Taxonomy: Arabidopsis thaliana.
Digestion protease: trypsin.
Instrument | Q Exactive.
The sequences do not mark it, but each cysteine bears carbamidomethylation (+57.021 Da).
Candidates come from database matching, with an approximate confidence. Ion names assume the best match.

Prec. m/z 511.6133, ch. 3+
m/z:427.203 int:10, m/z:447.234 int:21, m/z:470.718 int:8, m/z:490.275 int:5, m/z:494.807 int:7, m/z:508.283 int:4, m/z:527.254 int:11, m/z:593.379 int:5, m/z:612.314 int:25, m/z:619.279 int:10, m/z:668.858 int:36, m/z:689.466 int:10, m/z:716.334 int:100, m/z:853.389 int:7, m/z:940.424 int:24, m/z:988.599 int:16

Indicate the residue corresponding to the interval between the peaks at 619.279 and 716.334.
The residue mass of proline (P) is 97.053, which matches the gap of 97.055.

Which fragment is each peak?
y5 447.234 | y7 +GD 619.279 | y8 +P 716.334 | y9 +H 853.389 | y9 2+ 427.203 | y10 +S 940.424 | y10 2+ 470.718 | y11 2+ +L 527.254 | y13 2+ +GI 612.314 | y14 2+ +I 668.858

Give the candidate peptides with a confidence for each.
PVIGILSHPGDGASGR (prob. 99%)

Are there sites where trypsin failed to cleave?
None.

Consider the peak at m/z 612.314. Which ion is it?
The ion at m/z 612.314 is y13 2+, corresponding to the last 13 residues (GILSHPGDGASGR), charge 2+.

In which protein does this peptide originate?
Gamma-glutamyl hydrolase 1 (GGH1, Q9SYL6), residues 55 to 70 (not unique: other genes encoding it, 8).